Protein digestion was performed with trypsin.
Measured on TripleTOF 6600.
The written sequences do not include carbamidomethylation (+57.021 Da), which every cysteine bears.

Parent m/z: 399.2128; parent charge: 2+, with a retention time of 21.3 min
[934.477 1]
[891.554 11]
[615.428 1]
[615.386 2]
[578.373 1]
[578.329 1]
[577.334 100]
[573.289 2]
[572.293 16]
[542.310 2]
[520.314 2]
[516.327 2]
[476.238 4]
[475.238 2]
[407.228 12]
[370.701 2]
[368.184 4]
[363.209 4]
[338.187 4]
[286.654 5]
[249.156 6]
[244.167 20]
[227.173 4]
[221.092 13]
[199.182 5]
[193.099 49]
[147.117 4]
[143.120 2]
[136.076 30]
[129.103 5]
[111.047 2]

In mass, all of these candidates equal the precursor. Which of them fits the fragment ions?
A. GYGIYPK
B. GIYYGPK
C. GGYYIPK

Select A (GYGIYPK). Matches among the b and y ions: 6 for A, 2 for B and 3 for C.

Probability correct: 0.99
Peak labels: 129.103 = y1-H2O, 136.076 = immonium Y, 193.099 = a2, 221.092 = b2, 244.167 = y2, 370.701 = y6++, 407.228 = y3, 520.314 = y4, 577.334 = y5